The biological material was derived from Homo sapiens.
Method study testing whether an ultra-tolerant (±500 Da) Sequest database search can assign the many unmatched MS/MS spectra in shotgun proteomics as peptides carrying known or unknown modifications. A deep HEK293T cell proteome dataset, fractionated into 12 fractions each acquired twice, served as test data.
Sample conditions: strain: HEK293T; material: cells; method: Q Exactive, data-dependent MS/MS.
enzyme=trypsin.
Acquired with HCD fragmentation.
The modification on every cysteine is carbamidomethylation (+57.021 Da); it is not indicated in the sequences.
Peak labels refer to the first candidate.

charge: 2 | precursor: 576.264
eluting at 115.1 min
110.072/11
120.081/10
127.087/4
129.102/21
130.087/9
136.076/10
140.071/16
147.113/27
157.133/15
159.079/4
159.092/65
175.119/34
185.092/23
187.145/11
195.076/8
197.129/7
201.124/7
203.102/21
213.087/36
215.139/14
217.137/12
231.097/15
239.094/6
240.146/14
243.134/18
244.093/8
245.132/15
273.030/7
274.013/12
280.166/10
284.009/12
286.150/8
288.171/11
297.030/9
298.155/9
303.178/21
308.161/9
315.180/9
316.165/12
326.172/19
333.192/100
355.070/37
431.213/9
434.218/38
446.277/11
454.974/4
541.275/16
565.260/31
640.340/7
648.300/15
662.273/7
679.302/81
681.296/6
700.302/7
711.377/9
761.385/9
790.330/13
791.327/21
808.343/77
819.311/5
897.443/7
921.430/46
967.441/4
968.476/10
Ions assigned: 175.119: y1 +R | 303.178: y2 +Q | 434.218: y3 +M | 565.260: y4 +M | 679.302: y5 +N | 808.343: y6 +E | 921.430: y7 +L | 231.097: b2 +ET | 286.150: y2-NH3 | 662.273: y5-NH3 | 790.330: y6-H2O | 213.087: b2-H2O | 326.172: b3-H2O | 700.302: b6-H2O | 203.102: a2 | 187.145: int(TL-CO) | 197.129: int(TL-H2O) | 215.139: int(TL) | 243.134: int(LE) | 244.093: int(EN)
Leading candidate: ETLENMMQR - 99%
Intensity explained: 44%
From protein: Citron Rho-interacting kinase (CIT, O14578)
Residues: 740-748
Organism: Homo sapiens
Precursor neutral mass: 1150.513 Da